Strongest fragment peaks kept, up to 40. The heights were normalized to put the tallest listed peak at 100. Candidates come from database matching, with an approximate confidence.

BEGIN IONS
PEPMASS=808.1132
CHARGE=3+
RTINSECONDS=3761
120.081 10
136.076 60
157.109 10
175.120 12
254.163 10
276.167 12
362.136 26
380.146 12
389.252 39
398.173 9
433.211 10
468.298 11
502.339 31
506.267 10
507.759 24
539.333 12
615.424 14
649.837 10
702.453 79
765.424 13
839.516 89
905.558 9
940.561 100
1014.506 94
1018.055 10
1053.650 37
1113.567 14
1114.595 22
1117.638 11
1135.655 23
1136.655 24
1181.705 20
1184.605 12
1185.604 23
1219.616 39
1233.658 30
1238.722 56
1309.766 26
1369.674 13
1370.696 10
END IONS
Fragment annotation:
m/z 175.120: y(1)+ +R
m/z 276.167: y(2)+ +T
m/z 389.252: y(3)+ +L
m/z 502.339: y(4)+ +L
m/z 615.424: y(5)+ +L
m/z 702.453: y(6)+ +S
m/z 839.516: y(7)+ +H
m/z 940.561: y(8)+ +T
m/z 1053.650: y(9)+ +L
m/z 1181.705: y(11)+ +GA
m/z 1238.722: y(12)+ +G
m/z 1309.766: y(13)+ +A
m/z 254.163: b(2)+ +RP
m/z 468.298: b(4)+ +TL
m/z 539.333: b(5)+ +A
m/z 1014.506: b(9)+
m/z 507.759: b(9)++
m/z 1113.567: b(10)+ +V
m/z 1184.605: b(11)+ +A
m/z 649.837: b(13)++ +GG
m/z 1369.674: b(14)+ +A
m/z 157.109: y(1)-H2O+
Peptide: RPTLASSWDVAGGALTHSLLLTR, near certain, 99%
Modifications: none | Chemical formula: C107H176N32O32 | Calculated monoisotopic mass: 2421.3128 Da | Explained intensity: 67% | Cleavages seen: 17 of 22 | Protein's organism: Homo sapiens

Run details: The origin of the sample is Homo sapiens. The peptides come from proteins digested with trypsin. Peptides were fragmented with HCD.